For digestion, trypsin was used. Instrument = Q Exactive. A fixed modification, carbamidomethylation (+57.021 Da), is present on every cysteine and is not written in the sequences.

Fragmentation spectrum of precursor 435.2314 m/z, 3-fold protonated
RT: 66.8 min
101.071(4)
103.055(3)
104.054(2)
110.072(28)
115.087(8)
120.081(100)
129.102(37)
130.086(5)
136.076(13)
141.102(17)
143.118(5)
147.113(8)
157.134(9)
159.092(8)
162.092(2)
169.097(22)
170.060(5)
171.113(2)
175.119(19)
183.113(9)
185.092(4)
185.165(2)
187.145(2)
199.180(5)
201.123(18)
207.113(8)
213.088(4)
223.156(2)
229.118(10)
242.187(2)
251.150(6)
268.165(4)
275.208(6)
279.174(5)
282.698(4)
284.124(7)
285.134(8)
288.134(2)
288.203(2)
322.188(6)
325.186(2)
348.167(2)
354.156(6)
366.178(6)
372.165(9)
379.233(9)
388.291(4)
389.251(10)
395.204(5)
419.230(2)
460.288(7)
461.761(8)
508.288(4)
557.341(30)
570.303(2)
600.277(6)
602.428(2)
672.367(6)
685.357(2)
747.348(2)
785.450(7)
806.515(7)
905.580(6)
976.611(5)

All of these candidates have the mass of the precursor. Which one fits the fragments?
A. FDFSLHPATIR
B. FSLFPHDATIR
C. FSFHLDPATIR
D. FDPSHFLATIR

The answer is C.

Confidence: high
Annotation: 110.072 immonium H | 120.081 immonium F | 141.102 int. PA-CO | 169.097 int. PA | 175.119 y1 | 185.092 int. DP-CO | 201.123 int. LD-CO | 207.113 a2 | 213.088 int. DP | 223.156 int. HL-CO | 229.118 int. LD | 251.150 int. HL | 279.174 y5^2 | 284.124 int. DPA | 285.134 int. FH | 288.203 y2 | 354.156 int. SFH-H2O | 366.178 int. HLD | 372.165 int. SFH | 389.251 y3 | 460.288 y4 | 461.761 y8^2 | 557.341 y5 | 672.367 y6 | 747.348 b6 | 785.450 y7